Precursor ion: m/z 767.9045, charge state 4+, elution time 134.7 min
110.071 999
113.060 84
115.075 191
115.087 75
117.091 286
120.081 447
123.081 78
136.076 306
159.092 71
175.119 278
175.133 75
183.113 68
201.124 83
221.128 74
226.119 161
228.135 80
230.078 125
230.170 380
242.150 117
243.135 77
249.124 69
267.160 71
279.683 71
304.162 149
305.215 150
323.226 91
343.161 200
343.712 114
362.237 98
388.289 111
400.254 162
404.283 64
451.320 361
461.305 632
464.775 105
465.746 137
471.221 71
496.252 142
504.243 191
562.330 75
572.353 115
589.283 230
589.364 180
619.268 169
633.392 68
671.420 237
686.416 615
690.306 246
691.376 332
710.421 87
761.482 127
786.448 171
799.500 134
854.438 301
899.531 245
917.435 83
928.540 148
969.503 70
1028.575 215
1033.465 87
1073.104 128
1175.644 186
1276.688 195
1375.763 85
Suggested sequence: [TMTpro]-WAEYHADIYDK[TMTpro]VSGDMQK[TMTpro], high
Calculated monoisotopic mass: 3067.5895 Da; Matched intensity: 27%; Bonds covered: 8 of 17; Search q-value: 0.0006; From protein: 14 kDa phosphohistidine phosphatase (PHPT1, Q9NRX4); Location: 49-66
Identified fragments: 110.071 Imm-H, 136.076 Imm-Y, 159.092 Imm-W, 305.215 intact tag, 451.320 y1, 496.252 b5 2+, 562.330 b2, 589.283 b7 2+, 691.376 b3, 710.421 y3, 854.438 b4, 969.503 y6
Likely also present: [TMTpro]-GVPQIEVTFEIDVNGILR (3+, m/z 768.44): 175.119 y1, 461.305 b2, 572.353 y5, 671.420 y6, 686.416 b4, 786.448 y7, 799.500 b5, 899.531 y8, 928.540 b6, 1028.575 y9, 1175.644 y10, 1276.688 y11, 1375.763 y12

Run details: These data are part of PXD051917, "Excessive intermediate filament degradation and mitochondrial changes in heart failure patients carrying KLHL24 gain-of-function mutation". Sample organism: Homo sapiens. enzyme=trypsin. The fragmentation method was HCD, and the measurements were made on Orbitrap Exploris 480.